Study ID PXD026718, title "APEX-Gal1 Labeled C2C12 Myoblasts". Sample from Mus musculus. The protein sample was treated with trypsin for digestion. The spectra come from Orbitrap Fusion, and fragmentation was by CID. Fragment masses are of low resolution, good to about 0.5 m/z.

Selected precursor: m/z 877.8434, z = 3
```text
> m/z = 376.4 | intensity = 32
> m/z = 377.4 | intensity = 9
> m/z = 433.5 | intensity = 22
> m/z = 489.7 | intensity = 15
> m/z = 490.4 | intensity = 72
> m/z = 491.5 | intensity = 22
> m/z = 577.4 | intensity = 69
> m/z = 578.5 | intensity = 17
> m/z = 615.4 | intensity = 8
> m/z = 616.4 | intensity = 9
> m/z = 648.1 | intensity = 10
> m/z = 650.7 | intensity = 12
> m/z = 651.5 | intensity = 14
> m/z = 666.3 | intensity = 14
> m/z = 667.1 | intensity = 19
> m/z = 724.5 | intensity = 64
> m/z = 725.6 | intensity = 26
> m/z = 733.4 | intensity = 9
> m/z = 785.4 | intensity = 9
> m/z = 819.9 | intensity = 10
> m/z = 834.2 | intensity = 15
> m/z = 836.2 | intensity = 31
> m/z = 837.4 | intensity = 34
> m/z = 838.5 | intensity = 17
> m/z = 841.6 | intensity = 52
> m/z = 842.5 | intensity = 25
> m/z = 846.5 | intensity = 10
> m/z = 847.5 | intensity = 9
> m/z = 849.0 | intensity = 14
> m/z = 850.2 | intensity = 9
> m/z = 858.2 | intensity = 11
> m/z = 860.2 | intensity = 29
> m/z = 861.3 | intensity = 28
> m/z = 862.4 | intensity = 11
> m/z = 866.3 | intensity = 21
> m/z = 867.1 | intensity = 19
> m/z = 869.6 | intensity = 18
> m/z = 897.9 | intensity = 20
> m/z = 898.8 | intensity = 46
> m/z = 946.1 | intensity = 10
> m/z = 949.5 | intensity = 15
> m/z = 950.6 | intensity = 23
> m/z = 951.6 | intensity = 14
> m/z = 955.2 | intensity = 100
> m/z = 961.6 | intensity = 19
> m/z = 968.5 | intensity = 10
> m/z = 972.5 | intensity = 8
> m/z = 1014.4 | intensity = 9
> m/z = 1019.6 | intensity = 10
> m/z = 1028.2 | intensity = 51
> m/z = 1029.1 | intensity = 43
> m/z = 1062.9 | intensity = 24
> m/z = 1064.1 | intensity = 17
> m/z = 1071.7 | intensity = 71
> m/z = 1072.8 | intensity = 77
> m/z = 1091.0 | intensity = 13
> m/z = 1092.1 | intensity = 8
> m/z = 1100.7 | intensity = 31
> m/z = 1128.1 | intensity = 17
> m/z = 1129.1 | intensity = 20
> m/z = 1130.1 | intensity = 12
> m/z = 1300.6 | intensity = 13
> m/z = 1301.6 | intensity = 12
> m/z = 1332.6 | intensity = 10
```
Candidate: LDVEFK[TMT6plex]PLEPNGILLFSGGK[TMT6plex] (99%)
Mods: a TMT 6/10/11-plex tag on K6 and a TMT 6/10/11-plex tag on K20
Chemical formula: C118[13C]8H201N25[15N]2O33
Monoisotopic mass: 2630.5089 Da
Matched intensity: 46%
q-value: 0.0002
Protein: Basement membrane-specific heparan sulfate proteoglycan core protein (Hspg2, Q05793)
Residues whose order the peaks leave open: L1-K6, P7-G12
Assigned peaks:
* 490.4 = y(3)
* 1071.7 = b(17)^2+
* 577.4 = y(4)
* 724.5 = y(5)
* 841.6 = b(13)^2+
* 1028.2 = b(16)^2+
* 837.4 = y(6)
* 376.4 = y(1)
* 836.2 = y(14)^2+
* 725.6 = y(5) 13C
* 1062.9 = b(17)-H2O^2+
* 950.6 = y(7)
* 433.5 = y(2)
* 491.5 = y(3) 13C
* 1129.1 = b(19)^2+
* 961.6 = b(6)
* 838.5 = y(6) 13C
* 578.5 = y(4) 13C
* 951.6 = y(7) 13C
* 785.4 = b(12)^2+
* 377.4 = y(1) 13C